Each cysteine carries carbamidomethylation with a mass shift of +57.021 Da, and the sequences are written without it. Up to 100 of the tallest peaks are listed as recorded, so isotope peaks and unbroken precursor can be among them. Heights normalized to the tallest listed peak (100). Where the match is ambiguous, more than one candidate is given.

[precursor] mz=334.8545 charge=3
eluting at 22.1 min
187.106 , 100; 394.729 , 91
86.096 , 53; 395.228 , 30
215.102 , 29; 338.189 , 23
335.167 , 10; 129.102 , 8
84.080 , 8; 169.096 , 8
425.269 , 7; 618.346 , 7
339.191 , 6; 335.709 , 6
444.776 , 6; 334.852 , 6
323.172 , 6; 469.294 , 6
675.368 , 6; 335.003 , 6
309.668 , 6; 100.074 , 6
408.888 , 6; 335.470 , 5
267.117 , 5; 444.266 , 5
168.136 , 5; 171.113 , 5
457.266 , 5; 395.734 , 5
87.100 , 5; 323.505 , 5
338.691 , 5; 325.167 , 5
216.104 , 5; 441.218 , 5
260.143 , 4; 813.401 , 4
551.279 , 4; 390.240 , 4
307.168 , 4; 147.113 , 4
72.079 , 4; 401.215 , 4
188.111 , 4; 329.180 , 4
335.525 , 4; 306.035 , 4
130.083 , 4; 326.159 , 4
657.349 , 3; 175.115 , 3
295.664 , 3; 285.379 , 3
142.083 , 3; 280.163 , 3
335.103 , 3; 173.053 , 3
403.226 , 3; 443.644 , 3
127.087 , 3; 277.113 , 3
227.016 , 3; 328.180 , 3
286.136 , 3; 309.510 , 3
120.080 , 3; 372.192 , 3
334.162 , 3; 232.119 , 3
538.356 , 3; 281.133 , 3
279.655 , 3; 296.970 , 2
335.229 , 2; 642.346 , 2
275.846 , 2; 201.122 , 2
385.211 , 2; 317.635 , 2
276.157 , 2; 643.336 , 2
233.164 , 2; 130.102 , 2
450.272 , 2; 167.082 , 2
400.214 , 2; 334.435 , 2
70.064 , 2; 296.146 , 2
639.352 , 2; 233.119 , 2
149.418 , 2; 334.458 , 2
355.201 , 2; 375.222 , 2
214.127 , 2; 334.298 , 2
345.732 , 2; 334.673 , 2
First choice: DVLGDKVEK 99%
Elemental formula: C43H75N11O16; Calculated mass: 1001.5393 Da; Mass error: +2.3 ppm; Backbone bonds with an ion: 7 of 8; Residues whose order the peaks leave open: D5-K6
Peak identities: 72.079 [Imm-V]; 84.080 [Imm-K-NH3]; 86.096 [Imm-L/I]; 87.100 [Imm-L/I 13C]; 129.102 [y1-H2O]; 147.113 [y1]; 171.113 [int LG]; 187.106 [a2]; 188.111 [a2 13C]; 215.102 [b2]; 216.104 [b2 13C]; 276.157 [y2]; 329.180 [precursor-NH3 3+]; 334.852 [precursor 3+]; 338.189 [y6 2+]; 338.691 [y6 2+ 13C]; 355.201 [b7-H2O 2+]; 375.222 [y3]; 385.211 [b4]; 394.729 [y7 2+]; 395.228 [y7 2+ 13C]; 444.266 [y8 2+]; 618.346 [y5]; 657.349 [y6-H2O]; 675.368 [y6]

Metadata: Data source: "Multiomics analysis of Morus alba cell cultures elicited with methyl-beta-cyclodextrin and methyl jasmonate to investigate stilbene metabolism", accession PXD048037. Biological source: Morus alba. The sample: material: suspension culture cells; extract: total protein, phenol extraction, tryptic digest. Digestion: trypsin. Acquired on 6550 iFunnel Q-TOF LC/MS with CID.